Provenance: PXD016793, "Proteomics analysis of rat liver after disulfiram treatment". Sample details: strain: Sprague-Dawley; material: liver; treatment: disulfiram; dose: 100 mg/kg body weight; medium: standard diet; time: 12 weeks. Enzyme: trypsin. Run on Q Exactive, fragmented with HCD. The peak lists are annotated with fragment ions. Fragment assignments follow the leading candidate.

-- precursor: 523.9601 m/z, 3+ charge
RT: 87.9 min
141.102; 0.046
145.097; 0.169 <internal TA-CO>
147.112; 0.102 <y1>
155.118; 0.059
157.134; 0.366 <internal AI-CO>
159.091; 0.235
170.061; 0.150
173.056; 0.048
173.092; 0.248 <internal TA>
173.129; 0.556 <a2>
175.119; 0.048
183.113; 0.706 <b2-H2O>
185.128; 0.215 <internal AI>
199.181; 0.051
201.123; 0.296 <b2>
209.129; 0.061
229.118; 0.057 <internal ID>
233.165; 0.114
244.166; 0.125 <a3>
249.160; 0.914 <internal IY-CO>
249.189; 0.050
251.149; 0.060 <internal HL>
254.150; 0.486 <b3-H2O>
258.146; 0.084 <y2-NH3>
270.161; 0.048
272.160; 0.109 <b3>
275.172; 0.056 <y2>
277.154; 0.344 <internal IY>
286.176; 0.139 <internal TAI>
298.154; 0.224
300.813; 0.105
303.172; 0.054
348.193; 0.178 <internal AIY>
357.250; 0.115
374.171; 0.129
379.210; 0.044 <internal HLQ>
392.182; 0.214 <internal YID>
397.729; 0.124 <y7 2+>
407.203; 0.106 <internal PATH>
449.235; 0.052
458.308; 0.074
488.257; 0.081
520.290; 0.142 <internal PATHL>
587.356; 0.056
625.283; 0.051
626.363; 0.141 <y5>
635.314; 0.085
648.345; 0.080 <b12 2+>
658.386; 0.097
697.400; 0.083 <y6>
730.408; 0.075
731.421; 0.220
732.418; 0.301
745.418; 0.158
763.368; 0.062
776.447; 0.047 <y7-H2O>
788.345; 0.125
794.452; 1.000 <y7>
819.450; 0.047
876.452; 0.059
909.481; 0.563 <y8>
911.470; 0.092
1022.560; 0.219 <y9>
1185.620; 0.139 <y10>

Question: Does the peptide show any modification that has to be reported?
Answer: No, nothing to report.

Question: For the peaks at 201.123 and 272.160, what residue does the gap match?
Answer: Observed 71.037, residue mass 71.037, matched to alanine (A).

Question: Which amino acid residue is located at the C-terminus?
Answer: Residue: lysine (K).

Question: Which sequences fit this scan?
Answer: VTAIYIDPATHLQK
Confidence: 99%

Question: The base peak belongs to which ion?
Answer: The peak at m/z 794.452 is assigned to y7, which represents the last 7 residues (PATHLQK), charge 1+.

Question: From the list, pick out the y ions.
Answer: y1, y2, y5, y6, y7, y8, y9 and y10.